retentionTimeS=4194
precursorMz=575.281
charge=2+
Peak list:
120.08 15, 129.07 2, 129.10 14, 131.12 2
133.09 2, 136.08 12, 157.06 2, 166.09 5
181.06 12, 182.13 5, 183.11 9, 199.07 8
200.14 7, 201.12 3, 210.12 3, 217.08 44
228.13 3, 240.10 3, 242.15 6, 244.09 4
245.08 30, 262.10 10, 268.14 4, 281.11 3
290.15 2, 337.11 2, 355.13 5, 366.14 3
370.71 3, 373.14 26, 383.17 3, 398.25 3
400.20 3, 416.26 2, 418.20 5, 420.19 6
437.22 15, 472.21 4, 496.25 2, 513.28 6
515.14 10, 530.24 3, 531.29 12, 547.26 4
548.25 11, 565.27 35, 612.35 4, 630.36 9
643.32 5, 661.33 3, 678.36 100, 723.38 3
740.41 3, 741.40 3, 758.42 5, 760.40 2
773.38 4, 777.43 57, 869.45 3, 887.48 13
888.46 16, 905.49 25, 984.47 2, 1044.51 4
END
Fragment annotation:
166.09  y(1) +F
281.11  y(2) +D
437.22  y(3) +R
565.27  y(4) +Q
678.36  y(5) +L
777.43  y(6) +V
905.49  y(7) +Q
245.08  b(2) +DE
373.14  b(3) +Q
472.21  b(4) +V
869.45  b(7) +LQR
984.47  b(8) +D
420.19  y(3)-NH3
547.26  y(4)-H2O
548.25  y(4)-NH3
661.33  y(5)-NH3
760.40  y(6)-NH3
887.48  y(7)-H2O
888.46  y(7)-NH3
355.13  b(3)-H2O
217.08  a(2)
200.14  int. QV-CO
228.13  int. QV
242.15  int. LQ
398.25  int. LQR
400.20  int. QRD
513.28  int. LQRD
120.08  F immonium
Top candidate: DEQVLQRDF 99%
Share of listed intensity explained: 71% | Backbone bonds with an ion: 7 of 8 | Observed mass: 1148.547 Da | Residues whose order the peaks leave open: D1-E2

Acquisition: The sample was sourced from Homo sapiens. Conditions of this sample: material: lung tumor tissue; clinical group: non-small cell lung carcinoma; extract: MHC class I immunoprecipitation (W6/32), eluted peptides. No protease was added before measurement. For these measurements the instrument was orbitrap.